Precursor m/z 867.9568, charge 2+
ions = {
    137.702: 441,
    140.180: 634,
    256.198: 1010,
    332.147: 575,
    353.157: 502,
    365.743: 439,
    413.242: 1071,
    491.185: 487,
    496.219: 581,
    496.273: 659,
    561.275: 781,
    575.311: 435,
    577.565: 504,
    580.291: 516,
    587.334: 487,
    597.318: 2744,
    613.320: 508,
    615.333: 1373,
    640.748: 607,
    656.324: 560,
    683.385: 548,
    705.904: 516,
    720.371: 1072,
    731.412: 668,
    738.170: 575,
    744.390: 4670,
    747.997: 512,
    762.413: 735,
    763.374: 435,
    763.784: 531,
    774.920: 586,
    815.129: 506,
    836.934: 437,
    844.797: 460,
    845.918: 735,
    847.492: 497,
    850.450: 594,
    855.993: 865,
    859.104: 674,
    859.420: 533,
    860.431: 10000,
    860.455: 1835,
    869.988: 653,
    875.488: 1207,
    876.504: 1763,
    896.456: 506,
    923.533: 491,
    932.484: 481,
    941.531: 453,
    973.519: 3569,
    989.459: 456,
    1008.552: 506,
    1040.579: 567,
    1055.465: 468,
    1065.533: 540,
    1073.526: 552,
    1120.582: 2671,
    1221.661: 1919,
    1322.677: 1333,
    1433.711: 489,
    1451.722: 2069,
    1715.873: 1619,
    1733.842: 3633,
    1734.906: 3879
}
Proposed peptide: [Carbamidomethyl]-ILETTFIPTIEDTGK
Reliability: 40%
Measured neutral mass: 1733.899 Da
Peak assignments: 860.431 (y8), 744.390 (b6-H2O), 1734.906 (parent), 973.519 (y9), 597.318 (b5-H2O), 1120.582 (y10), 1451.722 (y13), 615.333 (b5), 1322.677 (y12), 875.488 (b7), 413.242 (b3), 256.198 (a2), 762.413 (b6), 496.273 (b4-H2O), 332.147 (int ETT), 847.492 (a7), 1433.711 (y13-H2O), 587.334 (a5), 763.374 (y7)

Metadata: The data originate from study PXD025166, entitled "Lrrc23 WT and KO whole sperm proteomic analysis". In terms of species, the sample is from Mus musculus. Conditions of this sample: material: sperm; genotype: wild type; extract: urea lysate, trypsin digest. Digestion enzyme: trypsin. The instrument used was timsTOF Pro.